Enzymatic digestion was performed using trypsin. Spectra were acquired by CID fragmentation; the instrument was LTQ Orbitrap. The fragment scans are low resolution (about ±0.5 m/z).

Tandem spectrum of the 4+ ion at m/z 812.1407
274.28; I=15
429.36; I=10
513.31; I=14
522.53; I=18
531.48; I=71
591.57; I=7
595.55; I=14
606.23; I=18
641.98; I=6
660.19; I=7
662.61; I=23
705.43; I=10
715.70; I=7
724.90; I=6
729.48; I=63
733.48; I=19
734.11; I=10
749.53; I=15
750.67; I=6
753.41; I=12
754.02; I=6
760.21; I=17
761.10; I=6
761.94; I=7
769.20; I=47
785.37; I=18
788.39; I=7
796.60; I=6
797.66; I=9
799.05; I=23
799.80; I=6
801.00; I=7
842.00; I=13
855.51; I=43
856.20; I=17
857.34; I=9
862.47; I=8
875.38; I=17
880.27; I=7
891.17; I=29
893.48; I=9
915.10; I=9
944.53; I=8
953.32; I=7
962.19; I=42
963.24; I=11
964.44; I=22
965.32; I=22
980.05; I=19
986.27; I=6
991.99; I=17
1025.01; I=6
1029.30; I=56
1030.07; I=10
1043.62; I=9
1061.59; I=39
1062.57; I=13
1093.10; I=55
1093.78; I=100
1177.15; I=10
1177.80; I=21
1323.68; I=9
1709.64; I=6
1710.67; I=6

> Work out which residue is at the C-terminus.
Residue: arginine (R).

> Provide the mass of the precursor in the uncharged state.
The expression (m/z − 1.00728) × 4 evaluates to 3244.534 Da.

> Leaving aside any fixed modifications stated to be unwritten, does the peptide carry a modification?
Modified: yes (propionamide on C12 and oxidation on M16).

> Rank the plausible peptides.
DVMQNHLLQMLC[+71.0371]LVAM[+15.9949]EKPASTNSDDVR - 85%

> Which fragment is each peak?
y(2)+ +VR 274.28
y(5)+ +SDD 591.57
y(6)+ +N 705.43
y(8)+ +ST 893.48
y(9)+ +A 964.44
y(10)+ +P 1061.59
y(10)++ 531.48
y(11)++ +K 595.55
y(12)++ +E 660.19
y(13)++ +M[+15.9949] 733.48
y(14)++ +A 769.20
y(14)+++ 513.31
y(17)++ +C[+71.0371]LV 962.19
y(17)+++ 641.98
b(10)++ 606.23
b(11)+ +L 1323.68
b(11)++ 662.61
b(12)++ +C[+71.0371] 749.53
b(14)++ +LV 855.51
b(15)++ +A 891.17
b(17)++ +M[+15.9949]E 1029.30
b(18)++ +K 1093.10
b(18)+++ 729.48
b(20)++ +PA 1177.15
b(20)+++ 785.37
b(24)+++ 915.10
y(7)-H2O+ 788.39
y(10)-H2O+ 1043.62
y(16)++ or y(8)-H2O+ 875.38

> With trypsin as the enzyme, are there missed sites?
No missed cleavages.